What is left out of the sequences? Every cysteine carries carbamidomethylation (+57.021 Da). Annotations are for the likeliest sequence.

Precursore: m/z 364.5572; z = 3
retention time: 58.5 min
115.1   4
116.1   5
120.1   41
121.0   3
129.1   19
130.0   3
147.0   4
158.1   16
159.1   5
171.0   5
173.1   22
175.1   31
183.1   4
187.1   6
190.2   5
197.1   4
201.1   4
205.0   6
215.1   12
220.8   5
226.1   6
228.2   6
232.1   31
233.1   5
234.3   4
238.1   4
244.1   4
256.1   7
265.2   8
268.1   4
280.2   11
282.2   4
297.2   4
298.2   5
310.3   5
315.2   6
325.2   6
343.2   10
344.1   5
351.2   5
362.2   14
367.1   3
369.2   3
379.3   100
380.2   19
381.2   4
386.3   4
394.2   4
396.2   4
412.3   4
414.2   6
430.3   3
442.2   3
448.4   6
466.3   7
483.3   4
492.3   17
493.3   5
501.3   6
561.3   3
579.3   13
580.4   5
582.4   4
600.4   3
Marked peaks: [(175.1, "y1 +R"), (232.1, "y2 +G"), (379.3, "y3 +F"), (492.3, "y4 +I"), (579.3, "y5 +S"), (228.2, "b2 +VK"), (414.2, "b4 +VS"), (600.4, "b6 +VS"), (158.1, "y1-NH3"), (215.1, "y2-NH3"), (362.2, "y3-NH3"), (120.1, "imm. F"), (380.2, "y3 isotope"), (493.3, "y4 isotope"), (580.4, "y5 isotope")]
Possible peptides: {"VKVSVSIFGR": "99%"}
Chemical formula: C50H86N14O13
Matched intensity: 54%
Source protein: Transcription termination/antitermination protein NusG (nusG, A0ABU5LRY9)
Observed mass: 1090.650 Da
Order not shown by the fragments: V1-K2, V3-S4

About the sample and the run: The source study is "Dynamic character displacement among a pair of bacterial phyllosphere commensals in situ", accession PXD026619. Species in the dataset: Rhizobium sp. Leaf68 and Sphingomonas sp. Leaf257. The protease used was trypsin. Instrument and fragmentation method: Orbitrap Fusion, HCD. The fragment scans are low resolution (about ±0.5 m/z).